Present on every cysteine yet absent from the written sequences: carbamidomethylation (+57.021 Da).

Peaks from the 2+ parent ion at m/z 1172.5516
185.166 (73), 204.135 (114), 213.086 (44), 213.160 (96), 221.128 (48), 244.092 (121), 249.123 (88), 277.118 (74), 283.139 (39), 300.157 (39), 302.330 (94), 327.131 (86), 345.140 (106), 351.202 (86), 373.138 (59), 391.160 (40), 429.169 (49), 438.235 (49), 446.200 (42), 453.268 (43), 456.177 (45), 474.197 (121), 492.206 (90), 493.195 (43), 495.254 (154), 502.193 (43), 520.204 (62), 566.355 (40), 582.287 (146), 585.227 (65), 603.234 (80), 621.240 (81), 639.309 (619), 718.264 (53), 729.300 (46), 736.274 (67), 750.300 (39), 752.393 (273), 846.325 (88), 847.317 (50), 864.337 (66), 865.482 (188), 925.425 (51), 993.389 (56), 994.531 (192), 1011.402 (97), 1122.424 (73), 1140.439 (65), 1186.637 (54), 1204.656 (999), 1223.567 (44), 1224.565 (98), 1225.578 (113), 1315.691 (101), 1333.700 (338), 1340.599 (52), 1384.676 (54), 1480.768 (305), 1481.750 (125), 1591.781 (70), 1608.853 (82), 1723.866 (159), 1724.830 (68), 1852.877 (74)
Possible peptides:
* GGETFEDQFEPIELLGSGSFGK | 0.99
Mass error: -0.9 ppm; Taxon: Giardia duodenalis; Observed mass: 2343.089 Da; Order not shown by the fragments: G1-E3, P11-I12, G21-K22
Identified fragments:
- 1204.656: y12
- 639.309: y7
- 1333.700: y13
- 1480.768: y14
- 752.393: y8
- 994.531: y10
- 865.482: y9
- 1723.866: y16
- 495.254: y5
- 582.287: y6
- 474.197: b5-H2O
- 244.092: b3
- 204.135: y2
- 345.140: b4
- 1315.691: y13-H2O
- 1011.402: b9
- 492.206: b5
- 846.325: b8-H2O
- 249.123: TF internal
- 327.131: b4-H2O
- 351.202: y3
- 603.234: b6-H2O
- 277.118: FE internal
- 1852.877: y17
- 1122.424: b10-H2O
- 1591.781: y15-NH3
- 736.274: b7
- 864.337: b8
- 1140.439: b10
- 520.204: FEDQ internal
- 993.389: b9-H2O
- 1186.637: y12-H2O
- 718.264: b7-H2O
- 847.317: b8-NH3
- 438.235: y4
- 221.128: TF-CO internal
- 493.195: TFED internal
- 453.268: PIEL internal
- 391.160: DQF internal
- 566.355: PIELL internal

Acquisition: Species sampled: Giardia duodenalis assemblage B. Trophozoite pellets lysed in 8 M urea, reduced, alkylated, acetone precipitated, trypsin digested; 500 ng injected in triplicate on EASY-nLC 1000 C18 60 min gradient, Q Exactive HF, top-15 data-dependent acquisition. Conditions of this sample: strain: WBC6; material: trophozoites; genotype: wild type (untransfected); medium: modified TYI-S-33. Protein cleavage by trypsin. Spectra were recorded on Q Exactive HF using HCD fragmentation.